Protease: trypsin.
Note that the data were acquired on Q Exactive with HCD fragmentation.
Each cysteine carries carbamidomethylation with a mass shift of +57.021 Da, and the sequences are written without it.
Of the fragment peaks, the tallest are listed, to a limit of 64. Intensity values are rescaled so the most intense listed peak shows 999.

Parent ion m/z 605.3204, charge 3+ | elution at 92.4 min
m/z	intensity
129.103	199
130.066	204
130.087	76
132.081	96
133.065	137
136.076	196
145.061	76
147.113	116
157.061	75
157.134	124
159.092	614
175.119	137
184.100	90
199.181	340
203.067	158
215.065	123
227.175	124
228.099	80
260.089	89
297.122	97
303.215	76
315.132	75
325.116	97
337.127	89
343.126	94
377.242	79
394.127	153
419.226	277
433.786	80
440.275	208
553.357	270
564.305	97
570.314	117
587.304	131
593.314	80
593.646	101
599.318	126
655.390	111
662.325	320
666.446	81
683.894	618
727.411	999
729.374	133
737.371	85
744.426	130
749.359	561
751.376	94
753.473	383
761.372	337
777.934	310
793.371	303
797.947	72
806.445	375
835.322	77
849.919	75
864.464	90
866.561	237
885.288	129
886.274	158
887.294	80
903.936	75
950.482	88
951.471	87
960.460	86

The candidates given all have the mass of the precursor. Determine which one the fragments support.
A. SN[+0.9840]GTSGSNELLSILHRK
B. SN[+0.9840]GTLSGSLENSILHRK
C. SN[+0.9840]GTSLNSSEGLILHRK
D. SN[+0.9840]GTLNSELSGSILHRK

SN[+0.9840]GTSGSNELLSILHRK, listed as A. b and y ion matches: 16 for A, 12 for B, 11 for C and 12 for D.

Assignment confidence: 98%
Peaks accounted for: [(129.103, "y1-H2O"), (130.087, "y1-NH3"), (145.061, "internal SG"), (147.113, "y1"), (199.181, "internal LL-CO"), (203.067, "b2"), (227.175, "internal LL"), (260.089, "b3"), (303.215, "y2"), (343.126, "b4-H2O"), (377.242, "y6²⁺"), (433.786, "y7²⁺"), (440.275, "y3"), (553.357, "y4"), (599.318, "p-H2O³⁺"), (655.390, "y11²⁺"), (666.446, "y5"), (683.894, "y12²⁺"), (727.411, "y13²⁺"), (753.473, "y6"), (777.934, "y14²⁺"), (806.445, "y15²⁺"), (866.561, "y7")]